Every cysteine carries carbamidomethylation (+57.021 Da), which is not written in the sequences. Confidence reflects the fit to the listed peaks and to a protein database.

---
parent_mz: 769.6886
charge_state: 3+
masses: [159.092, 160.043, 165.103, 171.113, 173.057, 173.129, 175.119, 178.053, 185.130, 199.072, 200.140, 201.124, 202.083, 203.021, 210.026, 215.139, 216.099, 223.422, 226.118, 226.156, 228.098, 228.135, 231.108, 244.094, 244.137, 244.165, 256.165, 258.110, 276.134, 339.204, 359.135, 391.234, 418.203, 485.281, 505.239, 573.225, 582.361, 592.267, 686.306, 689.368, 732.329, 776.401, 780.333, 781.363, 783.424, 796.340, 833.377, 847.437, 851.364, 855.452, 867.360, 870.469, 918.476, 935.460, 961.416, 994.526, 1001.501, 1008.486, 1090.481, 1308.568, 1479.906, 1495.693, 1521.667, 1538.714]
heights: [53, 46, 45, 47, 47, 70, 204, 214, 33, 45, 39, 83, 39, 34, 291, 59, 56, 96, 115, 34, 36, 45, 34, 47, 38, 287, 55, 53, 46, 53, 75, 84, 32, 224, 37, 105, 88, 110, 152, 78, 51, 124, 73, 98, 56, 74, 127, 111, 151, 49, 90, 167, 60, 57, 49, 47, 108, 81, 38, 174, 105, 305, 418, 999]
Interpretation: FCHQLFQESEMSNSPQIPK, probability 99%
PTMs: only the fixed ones | Calculated mass: 2306.0460 Da | Precursor mass error: -0.9 ppm | Protein: U3 small nucleolar RNA-associated protein 20 (UTP20, P35194) | Measured neutral mass: 2306.044 Da | Residues the ladder does not order: F1-Q4, Q7-E8, S9-E10, N13-S14, P15-I17, P18-K19
Marked peaks: 226.156: y2-H2O | 244.165: y2 | 573.225: b4 | 582.361: y5 | 686.306: b5 | 783.424: y7 | 833.377: b6 | 870.469: y8 | 1001.501: y9 | 1090.481: b8

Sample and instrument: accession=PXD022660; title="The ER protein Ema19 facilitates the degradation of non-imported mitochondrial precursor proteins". The study covers Chlamydomonas reinhardtii and Saccharomyces cerevisiae. Conditions of this sample: material: cell lysate; medium: full medium with 2% glucose; extract: GFP-Trap co-immunoprecipitation, on-bead tryptic digest. enzyme=trypsin. The instrument used was Q Exactive HF. Fragment peaks have been charge-reduced to 1+ wherever their charge could be determined.